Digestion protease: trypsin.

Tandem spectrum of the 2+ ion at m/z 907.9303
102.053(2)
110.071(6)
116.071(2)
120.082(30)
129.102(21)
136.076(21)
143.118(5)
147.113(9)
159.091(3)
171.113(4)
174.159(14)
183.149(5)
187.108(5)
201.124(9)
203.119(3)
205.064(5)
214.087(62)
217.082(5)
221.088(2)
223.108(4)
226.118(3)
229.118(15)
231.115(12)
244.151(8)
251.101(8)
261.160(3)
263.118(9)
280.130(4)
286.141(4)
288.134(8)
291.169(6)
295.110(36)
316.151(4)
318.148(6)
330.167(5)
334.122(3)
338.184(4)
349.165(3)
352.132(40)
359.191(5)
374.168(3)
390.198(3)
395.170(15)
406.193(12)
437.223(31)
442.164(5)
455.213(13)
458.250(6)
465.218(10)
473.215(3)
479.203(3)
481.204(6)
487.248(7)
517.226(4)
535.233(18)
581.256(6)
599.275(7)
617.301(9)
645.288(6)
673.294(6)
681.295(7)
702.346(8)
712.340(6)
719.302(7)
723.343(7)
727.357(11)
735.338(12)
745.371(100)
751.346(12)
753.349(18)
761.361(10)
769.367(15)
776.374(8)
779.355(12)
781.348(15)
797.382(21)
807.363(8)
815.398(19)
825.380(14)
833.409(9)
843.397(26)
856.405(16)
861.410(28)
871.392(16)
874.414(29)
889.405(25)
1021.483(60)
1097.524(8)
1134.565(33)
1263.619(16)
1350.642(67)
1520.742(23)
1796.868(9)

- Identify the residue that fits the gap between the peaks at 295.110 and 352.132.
  A difference of 57.022 is observed; it matches glycine (G), residue mass 57.021.

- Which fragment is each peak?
    120.082 F immonium
  129.102 y(1)-H2O
  143.118 int. GI-CO
  147.113 y(1)
  171.113 int. GI
  201.124 int. IS
  205.064 int. M[Oxidation]G
  217.082 int. SE
  231.115 b(2)-CH4SO
  261.160 int. IF
  288.134 b(3)-CH4SO
  291.169 y(3)
  295.110 b(2)
  318.148 int. M[Oxidation]GI
  330.167 int. ISE
  334.122 b(3)-H2O
  352.132 b(3)
  374.168 int. FEP
  406.193 y(4)
  437.223 a(4)
  455.213 int. PIED
  465.218 b(4)
  517.226 y(5)-H2O
  535.233 y(5)
  681.295 b(6)
  727.357 y(7)-H2O
  745.371 y(7)
  776.374 b(7)-H2O
  825.380 y(15)-H2O(2+)
  856.405 y(8)-H2O
  874.414 y(8)
  1021.483 y(9)
  1134.565 y(10)
  1263.619 y(11)
  1350.642 y(12)
  1520.742 y(14)

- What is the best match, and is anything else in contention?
  FM[Oxidation]GISEIFEPIEDGSK
Estimated confidence: 99%
Other candidates: nothing close

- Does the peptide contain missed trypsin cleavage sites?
  None.

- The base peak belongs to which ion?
  Identity of m/z 745.371: y(7) - the last 7 residues (PIEDGSK), charge 1+.

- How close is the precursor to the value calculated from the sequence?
  m/z (calc) = 907.9295; error = +0.9 ppm.

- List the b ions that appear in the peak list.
  b2, b3, b4 and b6.